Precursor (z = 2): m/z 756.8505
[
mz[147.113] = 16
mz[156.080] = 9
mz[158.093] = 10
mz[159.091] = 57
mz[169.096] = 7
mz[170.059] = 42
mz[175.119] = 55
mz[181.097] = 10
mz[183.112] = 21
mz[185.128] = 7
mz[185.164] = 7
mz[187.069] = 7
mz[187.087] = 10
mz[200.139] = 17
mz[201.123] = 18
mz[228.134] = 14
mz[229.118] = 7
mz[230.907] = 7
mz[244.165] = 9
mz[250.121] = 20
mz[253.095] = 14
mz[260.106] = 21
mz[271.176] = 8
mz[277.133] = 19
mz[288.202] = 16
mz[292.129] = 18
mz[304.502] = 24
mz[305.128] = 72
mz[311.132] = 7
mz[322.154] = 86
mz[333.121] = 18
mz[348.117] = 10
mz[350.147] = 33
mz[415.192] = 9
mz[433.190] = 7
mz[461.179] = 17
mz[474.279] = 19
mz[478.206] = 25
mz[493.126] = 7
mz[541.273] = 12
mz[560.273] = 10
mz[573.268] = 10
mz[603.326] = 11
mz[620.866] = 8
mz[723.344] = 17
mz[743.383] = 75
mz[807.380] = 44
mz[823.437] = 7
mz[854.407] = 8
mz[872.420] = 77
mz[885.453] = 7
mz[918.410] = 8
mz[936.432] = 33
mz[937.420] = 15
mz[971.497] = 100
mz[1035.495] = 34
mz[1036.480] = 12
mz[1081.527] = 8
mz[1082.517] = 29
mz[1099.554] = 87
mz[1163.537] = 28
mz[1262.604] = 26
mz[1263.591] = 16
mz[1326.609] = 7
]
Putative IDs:
- WYQVEGM[Oxidation]EWLR - confident
Modified residues: oxidation on M7; Molecular formula: C70H97N17O19S; Theoretical neutral mass: 1511.6867 Da; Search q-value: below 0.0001; Protein match: Lymphoid-specific helicase (HELLS, Q9NRZ9); Measured neutral mass: 1511.686 Da; Order taken from the database: G6-M7
Matched peaks: {"y8-CH4SO": 971.497, "y9-CH4SO": 1099.554, "a2": 322.154, "y7-CH4SO": 872.420, "y6-CH4SO": 743.383, "imm(W)": 159.091, "y1": 175.119, "y6": 807.380, "y8": 1035.495, "b2": 350.147, "y7": 936.432, "y9": 1163.537, "y10-CH4SO": 1262.604, "b3": 478.206, "y3": 474.279, "b3-NH3": 461.179, "y2": 288.202, "y4": 603.326, "y9-H2O++": 573.268, "y1-NH3": 158.093, "y7-H2O": 918.410, "y2-NH3": 271.176, "y10": 1326.609}

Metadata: Species of origin: Homo sapiens. The study tests a T2A self-cleaving peptide and a non-cleavable mutant as matched controls for TurboID proximity labeling, so that the protein of interest is present in both experimental and control setups. It is applied to find interactors of the glucocorticoid receptor and the SARS-CoV-2 nucleocapsid and NSP7 proteins in doxycycline-inducible human cells. Conditions of this sample: material: cells; extract: streptavidin pull-down of biotinylated proteins. The proteins underwent trypsin digestion. Which instrument? Q Exactive HF. Processing: isotope clusters collapsed and converted to charge 1; other peaks left as measured.